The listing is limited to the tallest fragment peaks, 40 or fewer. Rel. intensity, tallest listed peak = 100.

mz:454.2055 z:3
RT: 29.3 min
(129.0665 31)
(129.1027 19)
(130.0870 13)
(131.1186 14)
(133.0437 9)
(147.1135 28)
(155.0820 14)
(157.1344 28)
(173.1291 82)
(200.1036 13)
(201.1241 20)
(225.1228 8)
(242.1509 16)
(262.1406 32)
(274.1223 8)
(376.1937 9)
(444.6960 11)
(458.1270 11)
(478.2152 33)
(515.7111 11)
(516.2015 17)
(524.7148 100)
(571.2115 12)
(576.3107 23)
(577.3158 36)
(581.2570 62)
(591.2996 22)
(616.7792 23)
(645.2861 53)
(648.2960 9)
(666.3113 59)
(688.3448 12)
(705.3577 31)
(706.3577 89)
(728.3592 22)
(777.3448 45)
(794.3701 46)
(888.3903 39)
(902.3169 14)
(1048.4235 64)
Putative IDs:
1) AGAIC(+57.02)C(+57.02)HLSEDK (confidence 0.99)
Elemental formula: C54H89N17O20S2; Precursor mass error: +2.6 ppm; Bond coverage: 10 of 11; Precursor neutral mass: 1359.595 Da; Cleavage: one end was not made by the enzyme
Assigned peaks:
- 147.11: y1
- 262.14: y2
- 478.22: y4
- 591.30: y5
- 728.36: y6
- 888.39: y7
- 444.70: y7^2+
- 1048.42: y8
- 524.71: y8^2+
- 581.26: y9^2+
- 616.78: y10^2+
- 645.29: y11^2+
- 129.07: b2
- 200.10: b3
- 129.10: y1-18
- 130.09: y1-17
- 515.71: y8-18^2+
- 516.20: y8-17^2+
- 173.13: int LS-28
- 201.12: int LS
- 242.15: int GAI
- 274.12: int IC(+57.02)
- 458.13: int C(+57.02)C(+57.02)H
- 571.21: int IC(+57.02)C(+57.02)H
- 133.04: C(cam) immonium

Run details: Digestion protease: trypsin. Instrument: Orbitrap Fusion Lumos; fragmentation: HCD.